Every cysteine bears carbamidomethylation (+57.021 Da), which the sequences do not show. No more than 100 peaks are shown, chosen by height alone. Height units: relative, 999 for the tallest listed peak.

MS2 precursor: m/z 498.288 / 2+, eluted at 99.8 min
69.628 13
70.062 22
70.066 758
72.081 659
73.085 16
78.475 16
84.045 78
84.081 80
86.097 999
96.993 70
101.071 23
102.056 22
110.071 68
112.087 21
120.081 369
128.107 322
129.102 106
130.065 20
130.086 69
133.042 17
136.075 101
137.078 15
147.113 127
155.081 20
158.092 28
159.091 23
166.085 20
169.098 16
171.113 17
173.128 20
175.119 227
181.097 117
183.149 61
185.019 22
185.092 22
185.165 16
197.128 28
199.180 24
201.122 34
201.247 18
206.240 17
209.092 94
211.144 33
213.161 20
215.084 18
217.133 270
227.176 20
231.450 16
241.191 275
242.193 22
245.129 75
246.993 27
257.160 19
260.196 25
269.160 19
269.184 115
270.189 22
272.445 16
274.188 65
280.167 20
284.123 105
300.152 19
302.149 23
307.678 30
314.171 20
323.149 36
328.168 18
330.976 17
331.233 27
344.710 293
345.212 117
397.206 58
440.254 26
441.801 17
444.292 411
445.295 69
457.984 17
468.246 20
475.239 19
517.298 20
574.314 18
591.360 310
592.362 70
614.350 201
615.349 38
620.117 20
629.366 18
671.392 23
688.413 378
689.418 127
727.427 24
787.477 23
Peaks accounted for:
y1 +R	175.119
y2 +V	274.188
y4 +GL	444.292
y5 +F	591.360
y6 +P	688.413
y6++	344.710
y7 +V	787.477
b2 +(pyro)-QP	209.092
y1-NH3	158.092
y2-NH3	257.160
y6-NH3	671.392
a1	84.045
a2	181.097
a3	280.167
int(GL)	171.113
int(LV-CO)	185.165
int(PV)	197.128
int(LV)	213.161
int(PF-CO)	217.133
int(PF)	245.129
int(PFG)	302.149
imm. P	70.066
imm. V	72.081
imm. L/I	86.097
imm. Q	101.071
imm. R-NH3	112.087
imm. F	120.081
imm. V 13C	73.085
y6++ 13C	345.212
y4 13C	445.295
y5 13C	592.362
y6 13C	689.418
Putative peptide: (pyro)-QPVPFGLVR
Posterior probability: 99%
Next best: nothing close
Monoisotopic mass: 994.5600 Da; Explained intensity: 68%; Bond coverage: 6 of 8; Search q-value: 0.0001; Protein: NADPH:adrenodoxin oxidoreductase, mitochondrial (FDXR, P22570); Residues: 71-79; Species: Homo sapiens; Precursor neutral mass: 994.561 Da; Residues the ladder does not order: Q1-P2, G6-L7

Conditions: Sample source (organism): Homo sapiens. Recorded for this sample: strain: RT-112; material: cultured cells; genotype: empty vector control; health: urothelial carcinoma; medium: DMEM GlutaMAX with 10% fetal calf serum. The protease here was trypsin. The fragmentation method was HCD, and the measurements were made on Q Exactive.